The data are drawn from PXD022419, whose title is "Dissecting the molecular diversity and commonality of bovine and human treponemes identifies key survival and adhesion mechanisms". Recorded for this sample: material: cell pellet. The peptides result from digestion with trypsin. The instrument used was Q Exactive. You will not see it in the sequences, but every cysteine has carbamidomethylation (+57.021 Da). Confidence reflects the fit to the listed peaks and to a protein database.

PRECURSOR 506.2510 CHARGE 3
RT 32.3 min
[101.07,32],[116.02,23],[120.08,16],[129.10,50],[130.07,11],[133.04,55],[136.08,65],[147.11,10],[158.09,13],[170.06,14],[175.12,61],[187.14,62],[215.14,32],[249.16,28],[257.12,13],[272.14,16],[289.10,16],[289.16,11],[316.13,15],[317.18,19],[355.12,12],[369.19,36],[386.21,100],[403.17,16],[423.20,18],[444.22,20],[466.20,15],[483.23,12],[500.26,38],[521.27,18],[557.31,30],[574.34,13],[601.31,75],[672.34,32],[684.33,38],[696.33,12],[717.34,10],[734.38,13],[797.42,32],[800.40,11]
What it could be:
1) KWELCQATNPNR, probability 99%
Molecular formula: C64H101N21O20S
Calculated monoisotopic mass: 1515.7252 Da
Error: +3.9 ppm
Matched intensity: 56%
Bond coverage: 10 of 11
Protein: Malate dehydrogenase (Oxaloacetate-decarboxylating) (HMPREF9195_00503, A0AA87NTG2)
Residues: 283-294
Measured neutral mass: 1515.731 Da
Residues whose order the peaks leave open: K1-W2
Peak labels: imm. Q 101.07, imm. C(cam) 133.04, b2^2 158.09, y1 175.12, y2-NH3 272.14, CQ internal 289.10, y2 289.16, WE internal 316.13, y3-NH3 369.19, y3 386.21, ELC internal 403.17, b6^2 423.20, b3 444.22, y4-NH3 483.23, y4 500.26, b4 557.31, y5 601.31, y6 672.34, b5 717.34, y7 800.40